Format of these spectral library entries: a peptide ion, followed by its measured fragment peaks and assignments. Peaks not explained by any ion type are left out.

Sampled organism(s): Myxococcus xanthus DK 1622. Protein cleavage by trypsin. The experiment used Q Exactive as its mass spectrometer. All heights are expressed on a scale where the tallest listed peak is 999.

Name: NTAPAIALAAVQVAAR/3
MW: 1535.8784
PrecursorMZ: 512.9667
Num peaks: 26
175.12 536 y1
188.10 300 a2
198.09 149 b2-H2O
199.07 140 b2-NH3
216.10 711 b2
240.13 122 internal APA
246.16 226 y2
256.17 162 internal AIA
269.12 181 b3-H2O
282.18 355 internal PAI
287.13 151 b3
317.19 398 y3
353.22 401 internal APAI
416.26 626 y4
527.29 139 y5-NH3
537.34 160 internal PAIALA
544.32 999 y5
568.31 145 b6
621.33 217 b7-H2O
622.33 213 b7-NH3
639.35 454 b7
643.39 659 y6
714.42 864 y7
785.46 769 y8
898.55 257 y9
969.59 209 y10
Confidence in the match: 99%